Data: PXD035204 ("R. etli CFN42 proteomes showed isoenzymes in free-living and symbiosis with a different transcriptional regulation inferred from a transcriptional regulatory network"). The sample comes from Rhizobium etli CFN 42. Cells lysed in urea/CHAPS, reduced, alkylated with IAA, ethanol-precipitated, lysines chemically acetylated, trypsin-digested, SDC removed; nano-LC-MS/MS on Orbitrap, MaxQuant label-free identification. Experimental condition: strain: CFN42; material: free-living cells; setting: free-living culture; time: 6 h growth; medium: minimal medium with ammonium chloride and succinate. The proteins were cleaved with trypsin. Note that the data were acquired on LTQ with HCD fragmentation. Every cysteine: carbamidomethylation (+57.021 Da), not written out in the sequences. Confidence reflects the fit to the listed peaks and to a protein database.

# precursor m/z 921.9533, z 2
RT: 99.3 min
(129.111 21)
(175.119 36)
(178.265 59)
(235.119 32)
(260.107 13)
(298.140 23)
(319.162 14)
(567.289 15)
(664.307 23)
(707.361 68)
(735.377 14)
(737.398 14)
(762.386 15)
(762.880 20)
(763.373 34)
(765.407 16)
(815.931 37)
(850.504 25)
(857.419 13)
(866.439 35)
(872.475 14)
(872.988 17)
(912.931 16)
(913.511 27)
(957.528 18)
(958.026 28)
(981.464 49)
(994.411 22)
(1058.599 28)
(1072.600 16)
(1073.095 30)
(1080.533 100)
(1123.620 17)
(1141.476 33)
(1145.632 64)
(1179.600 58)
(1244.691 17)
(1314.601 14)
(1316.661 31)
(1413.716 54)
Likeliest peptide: VSDQPHVVDEAVSGFTR
Assignment confidence: 0.99
PTMs: none | Molecular formula: C79H123N23O28 | Theoretical neutral mass: 1841.8908 Da | Backbone bonds with an ion: 9 of 16 | Protein: Probable efflux transporter protein, acriflavin resistance protein family (RHE_PF00284, Q2JZ12) | Organism: Rhizobium etli | Precursor neutral mass: 1841.892 Da
Explained peaks:
y10 1080.533
y13(2+) 707.361
y11 1179.600
y13 1413.716
y9 981.464
y1 175.119
y8 866.439
b7 763.373
int PH 235.119
y12 1316.661
b6 664.307
y14-NH3(2+) 762.880
y14-H2O(2+) 762.386
y5 567.289
y7 737.398
a7 735.377